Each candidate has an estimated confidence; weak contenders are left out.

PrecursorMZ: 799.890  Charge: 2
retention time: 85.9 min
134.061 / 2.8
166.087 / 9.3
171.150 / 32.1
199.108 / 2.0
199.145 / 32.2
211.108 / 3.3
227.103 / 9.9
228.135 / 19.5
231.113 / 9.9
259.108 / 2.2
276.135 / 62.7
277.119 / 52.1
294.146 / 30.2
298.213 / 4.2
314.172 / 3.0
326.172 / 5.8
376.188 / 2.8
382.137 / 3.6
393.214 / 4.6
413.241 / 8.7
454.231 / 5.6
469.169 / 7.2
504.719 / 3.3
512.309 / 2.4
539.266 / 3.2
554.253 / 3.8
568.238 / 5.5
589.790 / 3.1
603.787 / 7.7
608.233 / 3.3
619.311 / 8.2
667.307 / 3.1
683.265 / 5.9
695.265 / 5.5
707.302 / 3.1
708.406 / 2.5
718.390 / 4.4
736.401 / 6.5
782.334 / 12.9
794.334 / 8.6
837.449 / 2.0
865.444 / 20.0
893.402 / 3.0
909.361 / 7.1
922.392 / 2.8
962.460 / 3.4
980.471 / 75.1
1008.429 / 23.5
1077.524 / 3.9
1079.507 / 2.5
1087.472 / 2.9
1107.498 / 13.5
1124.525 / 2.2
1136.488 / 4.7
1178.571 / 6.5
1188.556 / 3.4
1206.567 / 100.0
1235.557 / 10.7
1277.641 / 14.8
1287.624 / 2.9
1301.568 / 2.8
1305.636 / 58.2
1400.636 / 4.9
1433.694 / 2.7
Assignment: VVVDVSHEDPEVQF
How sure: 0.99
Molecular formula: C71H107N17O25 | Bond coverage: 11 of 13 | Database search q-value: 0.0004 | Specificity: one end was not made by the enzyme | Residues whose order the peaks leave open: S6-H7
Fragment matches: {"1206.567": "b11", "980.471": "b9", "276.135": "y2-H2O", "1305.636": "b12", "277.119": "y2-NH3", "199.145": "b2", "171.150": "a2", "294.146": "y2", "865.444": "b8", "228.135": "int. VQ", "1277.641": "a12", "227.103": "int. PE", "166.087": "y1", "413.241": "b4", "619.311": "y5", "603.787": "b11++", "469.169": "int. SHED", "1178.571": "a11", "736.401": "b7", "326.172": "int. PEV", "454.231": "int. PEVQ", "1400.636": "y12", "393.214": "y3", "718.390": "b7-H2O", "298.213": "b3", "1077.524": "b10", "382.137": "int. HED", "962.460": "b9-H2O", "1188.556": "b11-H2O", "539.266": "b10++", "314.172": "int. VVD", "1287.624": "b12-H2O", "1087.472": "y9", "1301.568": "y11", "376.188": "y3-NH3", "1433.694": "b13", "708.406": "a7", "512.309": "b5", "199.108": "int. PE-CO", "837.449": "a8"}

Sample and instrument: Sample: Homo sapiens. Sample conditions: method: Orbitrap Fusion Lumos, chymotrypsin digest, EThcD. Protease for the digest: chymotrypsin. Fragmentation used: HCD.